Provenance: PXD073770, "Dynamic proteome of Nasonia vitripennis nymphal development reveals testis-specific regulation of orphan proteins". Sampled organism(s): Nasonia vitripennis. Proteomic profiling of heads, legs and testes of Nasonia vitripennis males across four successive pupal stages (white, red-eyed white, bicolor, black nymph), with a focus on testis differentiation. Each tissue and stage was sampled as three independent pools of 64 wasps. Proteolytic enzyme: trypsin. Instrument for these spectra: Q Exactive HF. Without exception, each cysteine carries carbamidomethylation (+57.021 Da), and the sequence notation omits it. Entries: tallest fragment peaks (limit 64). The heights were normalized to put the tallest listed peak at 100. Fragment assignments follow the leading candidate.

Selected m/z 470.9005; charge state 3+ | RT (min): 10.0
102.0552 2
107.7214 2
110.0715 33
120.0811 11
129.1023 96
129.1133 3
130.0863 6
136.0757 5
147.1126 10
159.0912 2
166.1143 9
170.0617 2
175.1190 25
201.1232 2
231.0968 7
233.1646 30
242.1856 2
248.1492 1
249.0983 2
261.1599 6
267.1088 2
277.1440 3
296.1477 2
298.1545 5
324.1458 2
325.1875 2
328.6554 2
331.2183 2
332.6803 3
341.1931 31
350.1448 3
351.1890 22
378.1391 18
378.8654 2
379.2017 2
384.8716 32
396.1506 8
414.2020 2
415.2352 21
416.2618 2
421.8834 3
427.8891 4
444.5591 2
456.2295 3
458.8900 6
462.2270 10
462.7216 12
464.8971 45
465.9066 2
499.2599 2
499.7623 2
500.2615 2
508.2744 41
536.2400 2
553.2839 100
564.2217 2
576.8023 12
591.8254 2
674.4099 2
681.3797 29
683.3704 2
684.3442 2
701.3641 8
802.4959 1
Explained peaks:
ion	m/z
y1+ +R	175.1190
y2+ +R	331.2183
y2++	166.1143
y6+	701.3641
y6++	351.1890
y7++ +K	415.2352
y8++ +W	508.2744
y9++ +H	576.8023
y9+++	384.8716
y10+++ +E	427.8891
b3+ +EEH	396.1506
y4-NH3+	500.2615
y6-NH3+	684.3442
y8-NH3++	499.7623
b3-H2O+	378.1391
b4-H2O+	564.2217
a1+	102.0552
a2+	231.0968
prec-H2O+++	464.8971
imm. H	110.0715
imm. R	129.1133
imm. W	159.0912
Candidate: EEHWKPSGERR
Certainty: 0.99
Close rivals: none in contention
Molecular formula: C60H91N21O19; Theoretical neutral mass: 1409.6800 Da; Share of listed intensity explained: 42%; Backbone bonds with an ion: 7 of 10; Source protein: Eukaryotic translation initiation factor 3 subunit A (100116055, A0A7M7GFH7); Residues: 935-945; Species: Nasonia vitripennis; Precursor neutral mass: 1409.680 Da; Stretches of unproven order: P6-E9